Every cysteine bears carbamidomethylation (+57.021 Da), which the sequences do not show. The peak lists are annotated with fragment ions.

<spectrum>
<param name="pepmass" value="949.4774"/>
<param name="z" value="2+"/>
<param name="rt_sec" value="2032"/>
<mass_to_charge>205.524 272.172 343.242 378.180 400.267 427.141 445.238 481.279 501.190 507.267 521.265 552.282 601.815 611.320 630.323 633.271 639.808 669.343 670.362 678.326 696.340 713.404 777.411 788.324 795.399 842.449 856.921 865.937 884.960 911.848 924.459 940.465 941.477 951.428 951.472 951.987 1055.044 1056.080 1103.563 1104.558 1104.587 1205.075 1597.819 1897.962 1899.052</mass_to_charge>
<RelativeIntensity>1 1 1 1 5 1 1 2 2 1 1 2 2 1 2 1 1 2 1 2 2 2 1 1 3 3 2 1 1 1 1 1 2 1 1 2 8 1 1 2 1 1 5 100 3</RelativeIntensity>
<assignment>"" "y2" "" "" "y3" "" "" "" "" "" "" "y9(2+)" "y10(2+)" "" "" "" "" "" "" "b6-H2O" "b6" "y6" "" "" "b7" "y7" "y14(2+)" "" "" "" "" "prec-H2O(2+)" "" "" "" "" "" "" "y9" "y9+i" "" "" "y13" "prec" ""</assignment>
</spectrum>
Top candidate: GKDFTFVNFENQAKPR
Confidence: 99%
Modifications: none | Elemental formula: C86H128N24O25 | Intensity explained: 73% | Measured neutral mass: 1896.940 Da | Order not fixed by the main ion series: G1-K2, F4-F6, N8-F9, N11-A13, P15-R16

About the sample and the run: The sample derives from Caulobacter vibrioides NA1000. Experimental condition: strain: NA1000; material: whole cells. The proteins underwent trypsin digestion. Acquired on timsTOF Pro.